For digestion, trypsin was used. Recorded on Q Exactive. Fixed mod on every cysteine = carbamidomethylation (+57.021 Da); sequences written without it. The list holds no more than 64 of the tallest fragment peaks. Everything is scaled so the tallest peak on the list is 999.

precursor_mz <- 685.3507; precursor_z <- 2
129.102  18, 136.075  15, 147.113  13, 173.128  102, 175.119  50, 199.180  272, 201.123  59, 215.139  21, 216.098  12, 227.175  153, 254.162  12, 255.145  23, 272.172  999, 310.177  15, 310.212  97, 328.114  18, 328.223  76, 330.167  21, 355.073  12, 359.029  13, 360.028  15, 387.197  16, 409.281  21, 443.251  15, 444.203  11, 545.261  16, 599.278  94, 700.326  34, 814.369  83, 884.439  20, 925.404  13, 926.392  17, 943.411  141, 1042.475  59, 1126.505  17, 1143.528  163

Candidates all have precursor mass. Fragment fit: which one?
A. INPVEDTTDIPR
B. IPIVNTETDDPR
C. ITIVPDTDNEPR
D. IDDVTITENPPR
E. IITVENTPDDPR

E - IITVENTPDDPR. Tally of matched b and y ions: 2 for A, 3 for B, 6 for C, 2 for D and 11 for E.

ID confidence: 99%
Explained peaks: y2 272.17, a2 199.18, y10 1143.53, b2 227.18, y8 943.41, internal-TV-28 173.13, b3-18 310.21, y5 599.28, y7 814.37, b3 328.22, internal-TV 201.12, y9 1042.48, y1 175.12, y6 700.33, y2-17 255.15, internal-IT 215.14, b4-18 409.28, internal-TVE 330.17, internal-PDD 328.11, y8-17 926.39, y10-17 1126.51, y3 387.20, internal-ITVE 443.25, y8-18 925.40, y2-18 254.16, internal-NT 216.10